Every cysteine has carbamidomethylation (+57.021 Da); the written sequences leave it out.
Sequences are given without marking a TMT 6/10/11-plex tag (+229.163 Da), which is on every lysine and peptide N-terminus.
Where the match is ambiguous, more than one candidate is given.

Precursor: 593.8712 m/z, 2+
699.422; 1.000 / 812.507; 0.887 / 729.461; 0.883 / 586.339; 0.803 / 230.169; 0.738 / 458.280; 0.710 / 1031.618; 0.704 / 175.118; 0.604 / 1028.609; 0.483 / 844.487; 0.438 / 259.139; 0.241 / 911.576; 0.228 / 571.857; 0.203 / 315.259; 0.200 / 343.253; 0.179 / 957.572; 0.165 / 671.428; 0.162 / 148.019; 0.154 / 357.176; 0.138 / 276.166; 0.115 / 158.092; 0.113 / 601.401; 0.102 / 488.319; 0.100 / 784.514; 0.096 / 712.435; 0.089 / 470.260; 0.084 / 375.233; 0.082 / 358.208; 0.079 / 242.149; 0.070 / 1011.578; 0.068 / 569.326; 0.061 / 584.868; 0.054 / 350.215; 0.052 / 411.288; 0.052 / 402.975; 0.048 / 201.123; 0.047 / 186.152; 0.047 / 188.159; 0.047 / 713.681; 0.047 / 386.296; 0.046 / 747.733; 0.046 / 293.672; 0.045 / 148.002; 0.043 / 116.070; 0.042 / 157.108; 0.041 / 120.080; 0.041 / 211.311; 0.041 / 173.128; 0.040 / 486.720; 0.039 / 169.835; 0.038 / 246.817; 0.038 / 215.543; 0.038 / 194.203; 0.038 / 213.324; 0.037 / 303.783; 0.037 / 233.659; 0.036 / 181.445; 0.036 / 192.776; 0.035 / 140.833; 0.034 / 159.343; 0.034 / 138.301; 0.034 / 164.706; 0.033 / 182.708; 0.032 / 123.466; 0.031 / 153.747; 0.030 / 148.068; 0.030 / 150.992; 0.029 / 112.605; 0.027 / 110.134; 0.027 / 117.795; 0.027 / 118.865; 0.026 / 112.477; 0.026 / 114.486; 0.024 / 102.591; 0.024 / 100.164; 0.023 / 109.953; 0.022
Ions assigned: 175.12: y1, 276.17: y2, 375.23: y3, 488.32: y4, 601.40: y5, 729.46: y6, 844.49: y7, 343.25: b1, 458.28: b2, 586.34: b3, 699.42: b4, 812.51: b5, 911.58: b6, 157.11: y1-H2O, 158.09: y1-NH3, 259.14: y2-NH3, 358.21: y3-NH3, 712.44: y6-NH3, 315.26: a1, 671.43: a4, 784.51: a5, 584.87: prec-H2O(2+), 173.13: VT-CO internal, 201.12: VT internal, 242.15: QL internal, 357.18: DQL internal, 470.26: DQLL internal, 230.17: cleaved tag
Likeliest peptide: IDQLLVTR - 99%
PTMs: only the fixed ones; Elemental formula: C50[13C]4H96N13[15N]O15; Monoisotopic mass: 1185.7284 Da; Precursor error: -0.5 ppm; Cleavages seen: 7 of 7; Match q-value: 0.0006; Measured neutral mass: 1185.728 Da

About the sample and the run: Digestion was done with trypsin. Acquisition instrument: Orbitrap Fusion Lumos.